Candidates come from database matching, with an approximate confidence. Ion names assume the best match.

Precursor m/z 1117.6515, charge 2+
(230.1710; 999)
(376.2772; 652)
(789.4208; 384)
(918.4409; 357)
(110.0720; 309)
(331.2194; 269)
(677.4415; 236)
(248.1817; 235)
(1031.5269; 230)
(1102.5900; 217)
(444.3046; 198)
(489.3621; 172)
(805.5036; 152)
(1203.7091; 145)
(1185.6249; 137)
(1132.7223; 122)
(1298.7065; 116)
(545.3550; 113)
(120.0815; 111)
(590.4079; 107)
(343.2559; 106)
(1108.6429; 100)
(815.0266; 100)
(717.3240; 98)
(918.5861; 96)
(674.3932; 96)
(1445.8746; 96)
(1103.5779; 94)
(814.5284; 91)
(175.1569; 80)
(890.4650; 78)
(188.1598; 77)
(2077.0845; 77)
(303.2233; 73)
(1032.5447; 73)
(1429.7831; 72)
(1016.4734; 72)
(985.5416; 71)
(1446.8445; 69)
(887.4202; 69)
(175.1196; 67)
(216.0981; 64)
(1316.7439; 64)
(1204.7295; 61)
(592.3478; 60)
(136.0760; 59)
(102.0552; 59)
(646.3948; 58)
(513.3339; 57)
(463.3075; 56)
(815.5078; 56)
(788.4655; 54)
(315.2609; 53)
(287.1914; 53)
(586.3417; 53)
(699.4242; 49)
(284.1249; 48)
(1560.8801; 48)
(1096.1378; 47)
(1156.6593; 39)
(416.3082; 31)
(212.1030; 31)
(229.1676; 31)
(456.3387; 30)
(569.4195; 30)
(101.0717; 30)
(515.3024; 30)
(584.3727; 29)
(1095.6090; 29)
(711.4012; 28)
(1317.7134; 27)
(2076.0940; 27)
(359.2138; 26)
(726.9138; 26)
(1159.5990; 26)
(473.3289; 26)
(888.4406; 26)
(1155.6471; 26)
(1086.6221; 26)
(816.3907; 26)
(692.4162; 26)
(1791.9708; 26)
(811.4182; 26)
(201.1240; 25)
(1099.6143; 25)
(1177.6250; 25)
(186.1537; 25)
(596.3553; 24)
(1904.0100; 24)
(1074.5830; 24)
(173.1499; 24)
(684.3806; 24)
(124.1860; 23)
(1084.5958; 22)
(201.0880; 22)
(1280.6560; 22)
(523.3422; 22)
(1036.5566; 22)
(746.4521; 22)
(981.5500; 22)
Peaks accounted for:
- y1, 376.2772
- y2, 489.3621
- y3, 590.4079
- y4, 677.4415
- y5, 805.5036
- y6, 918.5861
- y8, 1132.7223
- y11, 1445.8746
- b1, 331.2194
- b2, 444.3046
- b3, 545.3550
- b4, 674.3932
- b5, 789.4208
- b8, 1102.5900
- b11, 1429.7831
- y5-NH3, 788.4655
- b9-H2O, 1185.6249
- b10-H2O, 1298.7065
- a1, 303.2233
- a2, 416.3082
- p-H2O²⁺, 1108.6429
- internal QS, 216.0981
- imm(Q), 101.0717
- imm(E), 102.0552
- whole tag, 230.1710
Possible sequences:
#1 [TMT6plex]-TLTEDEIATILQSTLK[TMT6plex] 0.99
Molecular formula: C93[13C]8H174N20[15N]2O33; Calculated monoisotopic mass: 2233.2823 Da; Precursor error: +2.8 ppm; Bond coverage: 12 of 15; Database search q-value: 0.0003; Protein: Serine/threonine-protein kinase 4 (STK4, Q13043); Taxon: Homo sapiens

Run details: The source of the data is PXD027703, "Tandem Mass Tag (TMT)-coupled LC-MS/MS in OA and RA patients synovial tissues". In terms of species, the sample is from Homo sapiens. Sample conditions: run type: fraction series; material: synovial tissue; mixed groups: rheumatoid arthritis pools and osteoarthritis pools; extract: high pH reversed-phase peptide fraction. The protease used was trypsin. Instrument: Q Exactive (fragmentation by HCD).